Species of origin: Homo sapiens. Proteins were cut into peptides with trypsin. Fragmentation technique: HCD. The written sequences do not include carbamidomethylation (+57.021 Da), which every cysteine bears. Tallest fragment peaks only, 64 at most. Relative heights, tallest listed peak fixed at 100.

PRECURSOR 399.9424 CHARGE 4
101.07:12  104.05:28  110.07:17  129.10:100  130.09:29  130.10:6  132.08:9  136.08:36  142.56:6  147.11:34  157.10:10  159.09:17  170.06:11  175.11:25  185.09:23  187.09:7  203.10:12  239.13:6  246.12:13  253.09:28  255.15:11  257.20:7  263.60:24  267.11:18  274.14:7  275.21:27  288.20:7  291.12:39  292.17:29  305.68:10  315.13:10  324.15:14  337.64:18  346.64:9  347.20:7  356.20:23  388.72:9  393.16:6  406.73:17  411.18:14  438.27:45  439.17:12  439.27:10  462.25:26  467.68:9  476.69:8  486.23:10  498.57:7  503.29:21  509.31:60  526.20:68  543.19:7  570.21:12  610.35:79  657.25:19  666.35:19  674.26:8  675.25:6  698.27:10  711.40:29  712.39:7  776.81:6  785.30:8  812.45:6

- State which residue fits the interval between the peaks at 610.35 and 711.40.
  They sit 101.05 apart, and that matches threonine (T) (residue mass 101.05).

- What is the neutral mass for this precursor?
  The calculation (m/z − 1.00728) × 4 returns 1595.740 Da.

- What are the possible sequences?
  SWHDMQTTTAYKK, very strong

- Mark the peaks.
  y1: 147.11
y2: 275.21
y3: 438.27
y4: 509.31
y4 2+: 255.15
y5: 610.35
y5 2+: 305.68
y6: 711.40
y6 2+: 356.20
y7: 812.45
y7 2+: 406.73
b3: 411.18
b4: 526.20
b4 2+: 263.60
b5: 657.25
b6: 785.30
b6 2+: 393.16
y1-H2O: 129.10
y1-NH3: 130.09
y2-H2O: 257.20
y6-H2O 2+: 347.20
y8-NH3 2+: 462.25
a2: 246.12
int. TT-CO: 175.11
int. TT-H2O: 185.09
int. TT: 203.10
int. HD: 253.09
int. TTA: 274.14
int. YK: 292.17
int. WH: 324.15
int. WHD: 439.17
int. WHDM: 570.21
imm. Q: 101.07
imm. M: 104.05
imm. H: 110.07
imm. Y: 136.08
imm. W: 159.09